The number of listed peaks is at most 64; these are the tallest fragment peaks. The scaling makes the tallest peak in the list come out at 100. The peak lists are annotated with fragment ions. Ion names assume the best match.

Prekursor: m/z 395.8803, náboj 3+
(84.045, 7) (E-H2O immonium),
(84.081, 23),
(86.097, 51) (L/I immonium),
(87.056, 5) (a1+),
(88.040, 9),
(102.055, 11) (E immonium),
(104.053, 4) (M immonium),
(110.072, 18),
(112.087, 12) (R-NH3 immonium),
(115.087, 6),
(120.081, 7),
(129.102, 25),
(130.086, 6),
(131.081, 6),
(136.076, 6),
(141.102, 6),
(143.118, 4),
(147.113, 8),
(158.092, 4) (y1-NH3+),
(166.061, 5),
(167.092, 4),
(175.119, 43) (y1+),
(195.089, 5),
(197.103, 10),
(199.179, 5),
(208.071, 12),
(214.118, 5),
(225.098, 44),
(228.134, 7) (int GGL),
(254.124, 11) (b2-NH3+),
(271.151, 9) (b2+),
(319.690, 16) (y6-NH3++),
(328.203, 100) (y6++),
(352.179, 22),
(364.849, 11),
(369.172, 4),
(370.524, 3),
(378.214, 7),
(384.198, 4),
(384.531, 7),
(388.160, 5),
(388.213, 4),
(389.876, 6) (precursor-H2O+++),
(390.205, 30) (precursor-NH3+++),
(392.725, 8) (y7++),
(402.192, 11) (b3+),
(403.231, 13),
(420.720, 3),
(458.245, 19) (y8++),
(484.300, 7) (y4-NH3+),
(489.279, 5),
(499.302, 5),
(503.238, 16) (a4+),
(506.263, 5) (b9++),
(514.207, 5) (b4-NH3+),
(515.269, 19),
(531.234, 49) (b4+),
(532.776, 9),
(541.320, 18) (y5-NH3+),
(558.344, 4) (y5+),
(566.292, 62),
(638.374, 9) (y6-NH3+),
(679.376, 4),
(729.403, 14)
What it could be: {"NRMEPGGLRR": 0.99}
Modified residues: none
Chemical formula: C47H84N20O14S
Theoretical neutral mass: 1184.6197 Da
Precursor mass error: -0.5 ppm
Explained intensity: 53%
Cleavages seen: 5 of 9
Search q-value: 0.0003
Source protein: F-box only protein 50 (NCCRP1, Q6ZVX7)
Residues: 252-261
Measured neutral mass: 1184.619 Da
Residues whose order the peaks leave open: N1-R2, G6-R9

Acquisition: Sample species: Homo sapiens. Sample details: material: healthy skin; clinical group: healthy volunteer. Cleavage enzyme: trypsin. Note that the data were acquired on Q Exactive with HCD fragmentation.